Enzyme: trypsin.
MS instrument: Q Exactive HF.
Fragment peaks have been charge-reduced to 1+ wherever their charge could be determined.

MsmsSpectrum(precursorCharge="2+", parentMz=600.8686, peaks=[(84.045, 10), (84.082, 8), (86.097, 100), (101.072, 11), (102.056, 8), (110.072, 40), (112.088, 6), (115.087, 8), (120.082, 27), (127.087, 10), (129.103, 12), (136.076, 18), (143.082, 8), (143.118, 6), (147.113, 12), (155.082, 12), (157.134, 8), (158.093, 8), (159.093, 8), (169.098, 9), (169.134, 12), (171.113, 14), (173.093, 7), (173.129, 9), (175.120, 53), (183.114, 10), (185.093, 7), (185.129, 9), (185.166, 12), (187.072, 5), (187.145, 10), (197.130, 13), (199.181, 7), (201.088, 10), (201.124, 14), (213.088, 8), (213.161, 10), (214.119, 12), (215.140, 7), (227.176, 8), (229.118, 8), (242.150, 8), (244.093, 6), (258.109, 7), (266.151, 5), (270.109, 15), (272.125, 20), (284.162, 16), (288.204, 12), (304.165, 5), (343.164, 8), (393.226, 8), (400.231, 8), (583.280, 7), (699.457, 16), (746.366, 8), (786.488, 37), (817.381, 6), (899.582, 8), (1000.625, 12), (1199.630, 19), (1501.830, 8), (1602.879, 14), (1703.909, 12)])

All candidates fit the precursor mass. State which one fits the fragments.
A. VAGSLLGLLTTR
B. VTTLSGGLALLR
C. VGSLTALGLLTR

Candidate B, VTTLSGGLALLR. Per candidate, the matched b and y ions number 2 for A, 7 for B and 1 for C.

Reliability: 99%
Labelled peaks: 175.12: y1, 288.20: y2, 699.46: y7, 786.49: y8, 899.58: y9, 1000.63: y10, 201.12: b2, 158.09: y1-NH3, 183.11: b2-H2O, 284.16: b3-H2O, 173.13: a2, 242.15: GLA internal, 86.10: immonium L/I, 112.09: immonium R-NH3